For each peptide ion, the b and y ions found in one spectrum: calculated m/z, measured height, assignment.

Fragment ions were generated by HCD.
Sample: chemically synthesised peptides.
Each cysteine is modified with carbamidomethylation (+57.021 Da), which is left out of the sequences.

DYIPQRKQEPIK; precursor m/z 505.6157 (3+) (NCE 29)
147.113; 0.03 (y1)
279.098; 0.21 (b2)
357.250; 0.02 (y3)
392.182; 0.02 (b3)
513.806; 0.01 (y8++)
562.333; 1.00 (y9++)
618.875; 0.25 (y10++)

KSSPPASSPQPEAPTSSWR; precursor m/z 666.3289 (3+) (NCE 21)
303.166; 0.04 (b3)
367.185; 0.19 (y6++)
402.704; 0.06 (y7++)
420.217; 0.04 (b9++)
484.246; 0.32 (b10++)
515.751; 1.00 (y9++)
532.772; 0.03 (b11++)
535.262; 0.02 (y4)
568.309; 0.04 (b6)
597.293; 0.13 (b12++)
628.307; 0.20 (y11++)
632.812; 0.29 (b13++)
636.310; 0.02 (y5)
655.341; 0.07 (b7)
671.823; 0.04 (y12++)
681.338; 0.01 (b14++)
715.339; 0.01 (y13++)
733.363; 0.43 (y6)
742.373; 0.30 (b8)
804.400; 0.14 (y7)
839.426; 0.02 (b9)
847.910; 0.03 (y16++)
933.442; 0.03 (y8)
967.484; 0.44 (b10)
1030.495; 0.50 (y9)
1193.580; 0.02 (b12)
1264.617; 0.04 (b13)

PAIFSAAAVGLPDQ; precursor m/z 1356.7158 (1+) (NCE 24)
282.181; 0.02 (b3)
359.156; 0.09 (y3)
429.250; 0.04 (b4)
472.240; 0.02 (y4)
516.282; 0.03 (b5)
529.262; 0.03 (y5)
587.319; 0.05 (b6)
628.330; 0.06 (y6)
658.356; 0.15 (b7)
699.367; 0.11 (y7)
729.393; 0.43 (b8)
770.404; 0.05 (y8)
828.461; 0.76 (b9)
841.441; 0.02 (y9)
885.483; 0.49 (b10)
928.473; 0.02 (y10)
998.567; 1.00 (b11)
1075.542; 0.01 (y11)
1095.620; 0.02 (b12)
1210.647; 0.04 (b13)

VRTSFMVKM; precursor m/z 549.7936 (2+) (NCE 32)
150.058; 0.06 (y1)
256.177; 0.03 (b2)
278.153; 0.41 (y2)
377.222; 0.04 (y3)
444.257; 0.02 (b4)
591.325; 0.29 (b5)
722.365; 0.85 (b6)
821.434; 1.00 (b7)
843.410; 0.01 (y7)
949.529; 0.06 (b8)

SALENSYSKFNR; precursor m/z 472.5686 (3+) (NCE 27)
159.076; 0.21 (b2)
175.119; 0.02 (y1)
272.160; 0.03 (b3)
289.162; 0.02 (y2)
407.714; 0.02 (y6++)
436.230; 0.06 (y3)
451.230; 0.05 (y7++)
508.251; 0.29 (y8++)
572.773; 0.51 (y9++)
621.293; 0.03 (b11++)
629.315; 1.00 (y10++)
651.357; 0.09 (y5)
664.833; 0.10 (y11++)
814.421; 0.04 (y6)
901.453; 0.04 (y7)
1015.496; 0.04 (y8)

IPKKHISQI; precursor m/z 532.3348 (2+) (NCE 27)
211.144; 0.04 (b2)
260.160; 0.04 (y2)
339.239; 0.02 (b3)
347.193; 0.04 (y3)
427.266; 0.09 (y7++)
466.787; 0.21 (b8++)
475.793; 1.00 (y8++)
597.336; 0.04 (y5)
604.393; 0.03 (b5)
717.477; 0.06 (b6)
725.430; 0.06 (y6)
804.509; 0.04 (b7)
853.525; 0.10 (y7)
932.568; 0.02 (b8)
950.578; 0.12 (y8)

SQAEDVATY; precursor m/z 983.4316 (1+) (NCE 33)
182.081; 0.04 (y1)
216.098; 1.00 (b2)
283.129; 0.12 (y2)
287.135; 0.59 (b3)
354.166; 0.03 (y3)
416.178; 0.25 (b4)
531.205; 0.58 (b5)
630.273; 0.19 (b6)
701.310; 0.10 (b7)
802.358; 0.02 (b8)

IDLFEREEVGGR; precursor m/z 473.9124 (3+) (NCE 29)
175.119; 0.01 (y1)
229.118; 0.11 (b2)
289.162; 0.03 (y3)
342.202; 0.01 (b3)
388.230; 0.04 (y4)
401.712; 0.05 (y7++)
466.233; 0.12 (y8++)
517.273; 0.01 (y5)
539.767; 0.35 (y9++)
596.309; 0.78 (y10++)
646.315; 0.02 (y6)
653.823; 1.00 (y11++)